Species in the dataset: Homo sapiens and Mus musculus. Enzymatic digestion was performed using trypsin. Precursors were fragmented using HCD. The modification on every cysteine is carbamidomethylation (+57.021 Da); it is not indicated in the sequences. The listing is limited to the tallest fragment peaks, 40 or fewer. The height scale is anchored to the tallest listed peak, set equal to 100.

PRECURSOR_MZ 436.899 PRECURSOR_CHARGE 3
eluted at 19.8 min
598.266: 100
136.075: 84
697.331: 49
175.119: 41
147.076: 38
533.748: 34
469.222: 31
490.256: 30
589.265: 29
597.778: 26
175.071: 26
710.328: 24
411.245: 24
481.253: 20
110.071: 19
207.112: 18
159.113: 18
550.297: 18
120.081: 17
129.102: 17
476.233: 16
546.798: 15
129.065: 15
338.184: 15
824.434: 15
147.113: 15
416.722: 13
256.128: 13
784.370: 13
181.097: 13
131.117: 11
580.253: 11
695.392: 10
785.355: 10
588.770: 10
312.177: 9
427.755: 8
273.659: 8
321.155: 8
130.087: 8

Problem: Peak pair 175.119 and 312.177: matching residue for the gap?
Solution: The peaks are 137.058 apart, matching histidine (H) with residue mass 137.059.

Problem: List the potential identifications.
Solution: AYLHENGIVHR (near certain)

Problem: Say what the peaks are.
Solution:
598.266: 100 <?>
136.075: 84 <immonium Y>
697.331: 49 <?>
175.119: 41 <y1>
147.076: 38 <?>
533.748: 34 <?>
469.222: 31 <?>
490.256: 30 <b9-H2O++>
589.265: 29 <?>
597.778: 26 <?>
175.071: 26 <?>
710.328: 24 <b6-H2O>
411.245: 24 <y3>
481.253: 20 <y8++>
110.071: 19 <immonium H>
207.112: 18 <a2>
159.113: 18 <?>
550.297: 18 <?>
120.081: 17 <?>
129.102: 17 <?>
476.233: 16 <?>
546.798: 15 <?>
129.065: 15 <?>
338.184: 15 <?>
824.434: 15 <y7>
147.113: 15 <?>
416.722: 13 <?>
256.128: 13 <?>
784.370: 13 <?>
181.097: 13 <?>
131.117: 11 <?>
580.253: 11 <?>
695.392: 10 <y6>
785.355: 10 <b7>
588.770: 10 <?>
312.177: 9 <y2>
427.755: 8 <?>
273.659: 8 <?>
321.155: 8 <?>
130.087: 8 <?>

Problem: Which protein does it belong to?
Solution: Calcium/calmodulin-dependent protein kinase type IV (CAMK4, Q16566, Homo sapiens), residues 153 to 163 (not unique: other genes encoding it, 1).

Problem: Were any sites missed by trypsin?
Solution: Missed cleavages: none.

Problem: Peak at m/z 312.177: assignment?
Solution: The peak at m/z 312.177 is the ion y2, which here means the last 2 residues (HR), charge 1+.

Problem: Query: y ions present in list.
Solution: y1, y2, y3, y6, y7 and y8.